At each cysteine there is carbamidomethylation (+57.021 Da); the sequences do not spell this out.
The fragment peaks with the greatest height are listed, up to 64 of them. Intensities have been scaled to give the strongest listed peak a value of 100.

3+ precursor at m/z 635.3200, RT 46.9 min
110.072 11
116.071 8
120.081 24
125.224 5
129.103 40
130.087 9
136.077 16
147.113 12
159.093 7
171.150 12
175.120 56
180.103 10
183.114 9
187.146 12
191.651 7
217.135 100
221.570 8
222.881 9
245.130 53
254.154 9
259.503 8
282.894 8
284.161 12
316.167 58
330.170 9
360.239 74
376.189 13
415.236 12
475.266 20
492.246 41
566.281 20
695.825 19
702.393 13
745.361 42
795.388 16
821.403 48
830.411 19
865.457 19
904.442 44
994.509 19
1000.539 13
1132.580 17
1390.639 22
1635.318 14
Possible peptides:
1. PFAVVGSDHEYQVN[+0.9840]GKR (0.99)
Backbone bonds with an ion: 11 of 16 | Organism: Homo sapiens | Residues whose order the peaks leave open: P1-F2, G6-D8, Q12-V13, G15-K16
Peak annotations: immonium H = 110.07, immonium F = 120.08, immonium Y = 136.08, y(1) = 175.12, a(2) = 217.14, b(2) = 245.13, b(3) = 316.17, y(3) = 360.24, b(4) = 415.24, y(4) = 475.27, y(9)^2+ = 566.28, y(12)^2+ = 695.83, y(6) = 702.39, y(13)^2+ = 745.36, y(15)-H2O^2+ = 821.40, y(15)^2+ = 830.41, y(7) = 865.46, y(8) = 994.51, y(12) = 1390.64

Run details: Origin (species): Homo sapiens. The method of fragmentation was HCD.